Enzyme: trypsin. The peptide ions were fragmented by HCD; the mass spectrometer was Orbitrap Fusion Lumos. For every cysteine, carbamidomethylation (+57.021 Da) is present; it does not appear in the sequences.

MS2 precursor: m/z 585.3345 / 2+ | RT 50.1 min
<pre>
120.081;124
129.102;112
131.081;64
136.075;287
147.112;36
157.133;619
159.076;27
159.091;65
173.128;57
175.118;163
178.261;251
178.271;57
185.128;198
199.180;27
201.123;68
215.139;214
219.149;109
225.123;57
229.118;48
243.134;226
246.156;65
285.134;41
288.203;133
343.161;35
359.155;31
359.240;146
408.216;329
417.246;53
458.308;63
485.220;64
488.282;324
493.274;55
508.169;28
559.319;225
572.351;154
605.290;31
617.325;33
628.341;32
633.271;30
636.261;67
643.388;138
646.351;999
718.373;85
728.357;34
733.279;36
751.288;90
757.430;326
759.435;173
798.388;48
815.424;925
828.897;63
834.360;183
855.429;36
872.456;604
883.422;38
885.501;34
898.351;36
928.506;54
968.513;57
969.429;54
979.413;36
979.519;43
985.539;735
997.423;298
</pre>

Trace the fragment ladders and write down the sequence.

Converting the precursor at m/z 585.3345 (2+) to neutral mass gives 1168.654 Da.

y series, read from the C-terminus, starting from water plus a proton (19.018):
y1 175.118: +156.100 = R
y2 246.156: +71.038 = A
y3 359.240: +113.084 = L/I
y4 458.308: +99.068 = V
y5 572.351: +114.043 = N
y6 643.388: +71.037 = A
y7 757.430: +114.042 = N
y8 872.456: +115.026 = D
y9 985.539: +113.083 = L/I
Last y -> MH+ (whole peptide): 184.12 = a mass that would fit A + L/I

So far the sequence reads (184.12 Da)LDNANVLAR, with masses in place of the unread parts. Read L as L or I.

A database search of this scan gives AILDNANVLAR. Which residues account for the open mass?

AI accounts for the 184.12 gap (calc. 184.121).
Whole peptide: calculated 1168.656 Da, measured 1168.654.

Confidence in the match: 0.99
Annotation:
985.539: y9
157.133: a2
872.456: y8
757.430: y7
185.128: b2
175.118: y1
572.351: y5
359.240: y3
643.388: y6
246.156: y2
458.308: y4
968.513: y9-NH3
493.274: y9++
855.429: y8-NH3
343.161: internal LDN